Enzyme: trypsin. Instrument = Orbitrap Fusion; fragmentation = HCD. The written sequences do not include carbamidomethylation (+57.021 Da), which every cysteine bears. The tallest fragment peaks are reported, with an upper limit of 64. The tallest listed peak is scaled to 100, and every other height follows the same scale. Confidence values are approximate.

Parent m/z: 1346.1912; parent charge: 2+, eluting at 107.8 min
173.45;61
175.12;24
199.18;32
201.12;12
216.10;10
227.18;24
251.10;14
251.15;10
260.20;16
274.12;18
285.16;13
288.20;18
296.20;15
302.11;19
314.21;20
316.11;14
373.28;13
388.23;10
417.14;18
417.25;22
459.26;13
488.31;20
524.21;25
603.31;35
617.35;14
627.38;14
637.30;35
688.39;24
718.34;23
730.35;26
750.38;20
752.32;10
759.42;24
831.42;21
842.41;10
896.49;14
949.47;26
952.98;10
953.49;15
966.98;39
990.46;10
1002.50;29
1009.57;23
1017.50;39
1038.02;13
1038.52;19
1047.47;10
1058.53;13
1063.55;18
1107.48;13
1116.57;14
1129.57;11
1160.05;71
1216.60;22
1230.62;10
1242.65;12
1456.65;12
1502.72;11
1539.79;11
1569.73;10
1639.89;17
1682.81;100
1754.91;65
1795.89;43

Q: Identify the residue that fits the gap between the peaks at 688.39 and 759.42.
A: A gap of 71.03 fits alanine (A), residue mass 71.04.

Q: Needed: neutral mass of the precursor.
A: The neutral mass is 2690.368 Da, from (m/z − 1.00728) × 2.

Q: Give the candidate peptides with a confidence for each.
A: IISYVSEDRPMYIDIHAAEDLIK
Confidence: 0.99

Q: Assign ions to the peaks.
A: y2+ (260.20); y3+ (373.28); y4+ (488.31); y5+ (617.35); y6+ (688.39); y7+ (759.42); y8+ (896.49); y9+ (1009.57); b2+ (227.18); b3+ (314.21); b9+ (1063.55); b14+ (1682.81); b15+ (1795.89); b16++ (966.98); b17++ (1002.50); b18++ (1038.02); b20++ (1160.05); b21++ (1216.60); b3-H2O+ (296.20); b4-H2O+ (459.26); a2+ (199.18); IS internal (201.12); SY internal (251.10); IH internal (251.15); AED internal (316.11); b18++ iso1 (1038.52)